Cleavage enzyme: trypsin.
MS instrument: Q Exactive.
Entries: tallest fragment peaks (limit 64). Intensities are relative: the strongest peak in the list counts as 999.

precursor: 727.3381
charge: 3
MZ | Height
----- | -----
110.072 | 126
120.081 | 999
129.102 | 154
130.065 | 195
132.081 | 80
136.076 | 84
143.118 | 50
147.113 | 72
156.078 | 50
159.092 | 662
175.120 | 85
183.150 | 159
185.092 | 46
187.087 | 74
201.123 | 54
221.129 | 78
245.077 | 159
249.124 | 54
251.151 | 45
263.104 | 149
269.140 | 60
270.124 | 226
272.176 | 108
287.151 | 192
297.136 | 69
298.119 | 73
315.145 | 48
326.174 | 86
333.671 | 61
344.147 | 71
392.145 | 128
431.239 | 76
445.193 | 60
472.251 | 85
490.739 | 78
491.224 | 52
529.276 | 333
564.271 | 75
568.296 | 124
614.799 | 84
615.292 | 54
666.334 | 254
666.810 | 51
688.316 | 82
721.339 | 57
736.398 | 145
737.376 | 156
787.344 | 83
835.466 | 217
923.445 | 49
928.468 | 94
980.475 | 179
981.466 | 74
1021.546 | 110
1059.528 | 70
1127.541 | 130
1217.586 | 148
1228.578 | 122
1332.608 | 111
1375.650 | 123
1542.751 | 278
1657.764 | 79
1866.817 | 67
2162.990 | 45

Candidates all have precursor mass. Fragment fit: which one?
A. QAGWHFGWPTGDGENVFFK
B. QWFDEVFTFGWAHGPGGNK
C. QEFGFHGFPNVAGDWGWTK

Option B, QWFDEVFTFGWAHGPGGNK. Matched b and y ions stand at 2 for A, 15 for B and 1 for C.

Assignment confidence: 99%
Fragment assignments: 120.081 [imm F] | 159.092 [imm W] | 529.276 [y6] | 666.334 [y7] | 287.151 [a2] | 980.475 [y10] | 245.077 [DE internal] | 737.376 [y8] | 129.102 [y1-H2O] | 263.104 [FD internal] | 1127.541 [y11] | 392.145 [FDE internal] | 110.072 [imm H] | 1375.650 [y13] | 1228.578 [y12] | 472.251 [y5] | 614.799 [y12²⁺] | 787.344 [b6-H2O] | 490.739 [y10²⁺] | 221.129 [FT-CO internal] | 564.271 [y11²⁺] | 298.119 [b2-NH3] | 147.113 [y1] | 344.147 [DEV internal] | 297.136 [b2-H2O] | 333.671 [y7²⁺] | 445.193 [b3-NH3] | 721.339 [precursor-H2O³⁺] | 249.124 [FT internal] | 923.445 [y9] | 315.145 [b2]